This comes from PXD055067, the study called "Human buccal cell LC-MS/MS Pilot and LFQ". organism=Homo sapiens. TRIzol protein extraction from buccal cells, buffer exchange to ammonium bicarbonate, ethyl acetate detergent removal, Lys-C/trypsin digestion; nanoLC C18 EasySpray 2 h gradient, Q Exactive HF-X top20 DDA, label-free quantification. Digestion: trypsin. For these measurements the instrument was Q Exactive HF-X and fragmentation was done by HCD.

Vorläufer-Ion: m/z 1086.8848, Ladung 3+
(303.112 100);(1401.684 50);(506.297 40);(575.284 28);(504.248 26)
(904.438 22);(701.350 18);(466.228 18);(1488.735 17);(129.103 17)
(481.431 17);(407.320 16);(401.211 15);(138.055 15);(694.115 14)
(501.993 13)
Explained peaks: 129.103 = y(1)-18 | 466.228 = internal PPGVD | 504.248 = y(4) | 506.297 = b(4) | 575.284 = y(5) | 701.350 = y(13)^2+ | 904.438 = y(8) | 1401.684 = y(13) | 1488.735 = y(14)
Hits:
1. KYTLPPGVDPTQVSSSLSPEGTLTVEAPM(+31.99)PK (0.40)
2. anything else (0.60)
Precursor neutral mass: 3257.633 Da